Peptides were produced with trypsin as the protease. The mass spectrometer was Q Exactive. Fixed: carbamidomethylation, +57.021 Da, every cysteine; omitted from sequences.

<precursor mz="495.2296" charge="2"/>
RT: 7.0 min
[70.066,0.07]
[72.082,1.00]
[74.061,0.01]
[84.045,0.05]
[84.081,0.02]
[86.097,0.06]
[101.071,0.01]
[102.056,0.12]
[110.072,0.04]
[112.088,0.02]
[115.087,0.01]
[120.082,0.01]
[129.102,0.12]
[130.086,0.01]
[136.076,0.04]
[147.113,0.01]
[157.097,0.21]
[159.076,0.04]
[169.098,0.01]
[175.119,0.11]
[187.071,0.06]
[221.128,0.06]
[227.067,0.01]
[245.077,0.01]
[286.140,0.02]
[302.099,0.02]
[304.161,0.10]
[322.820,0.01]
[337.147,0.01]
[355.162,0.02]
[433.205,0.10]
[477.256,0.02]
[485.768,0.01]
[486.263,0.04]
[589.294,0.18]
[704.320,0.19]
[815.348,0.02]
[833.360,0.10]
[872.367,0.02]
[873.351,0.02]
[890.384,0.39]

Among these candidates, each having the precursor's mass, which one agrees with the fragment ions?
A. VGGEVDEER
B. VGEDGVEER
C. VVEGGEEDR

Choice B, VGEDGVEER. Count of matched b and y ions: 7 for A, 10 for B and 3 for C.

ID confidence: secure, 99%
Assigned peaks: y1 175.119, y2 304.161, y3 433.205, y5 589.294, y6 704.320, y7 833.360, y8 890.384, b2 157.097, b3 286.140, b8 815.348, y8-H2O 872.367, y8-NH3 873.351, a2 129.102, int(GE-CO) 159.076, int(GE) 187.071, int(ED-H2O) 227.067, int(ED) 245.077, int(GED) 302.099, imm. V 72.082, imm. E-H2O 84.045, imm. E 102.056, imm. R-NH3 112.088